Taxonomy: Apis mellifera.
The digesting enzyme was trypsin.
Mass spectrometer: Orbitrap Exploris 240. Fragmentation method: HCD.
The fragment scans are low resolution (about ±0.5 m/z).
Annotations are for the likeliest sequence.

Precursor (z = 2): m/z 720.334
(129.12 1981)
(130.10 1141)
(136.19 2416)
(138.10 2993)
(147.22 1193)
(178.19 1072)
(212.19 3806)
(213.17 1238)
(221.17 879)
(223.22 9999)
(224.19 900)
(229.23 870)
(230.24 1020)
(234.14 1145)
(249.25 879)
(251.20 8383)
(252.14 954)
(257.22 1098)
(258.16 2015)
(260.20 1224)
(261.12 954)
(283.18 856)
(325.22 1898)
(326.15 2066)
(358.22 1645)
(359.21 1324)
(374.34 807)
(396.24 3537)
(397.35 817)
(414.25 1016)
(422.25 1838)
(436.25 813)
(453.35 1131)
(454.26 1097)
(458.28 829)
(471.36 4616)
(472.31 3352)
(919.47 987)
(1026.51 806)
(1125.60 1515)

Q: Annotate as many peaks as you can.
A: a2+ at 223.22, b2+ at 251.20, b3-H2O+ at 396.24, imm(Y) at 136.19, y2-NH3+ at 258.16, y1-H2O+ at 129.12, y3+ at 422.25, y1+ at 147.22, y2-H2O+ at 257.22, b3+ at 414.25, b7+ at 919.47, b3-H2O+ isotope at 397.35, y8+ at 1026.51

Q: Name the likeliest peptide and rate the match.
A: HLYFNDEVM[Oxidation]QK (almost certain)

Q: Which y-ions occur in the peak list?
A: y1, y3 and y8.

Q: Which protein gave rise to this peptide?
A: Hexamerin 70b (Hex70b, Q6J4Q1), residues 166 to 176.

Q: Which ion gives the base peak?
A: Peak m/z 223.22 -> a2+: the first 2 residues (HL), charge 1+, minus CO.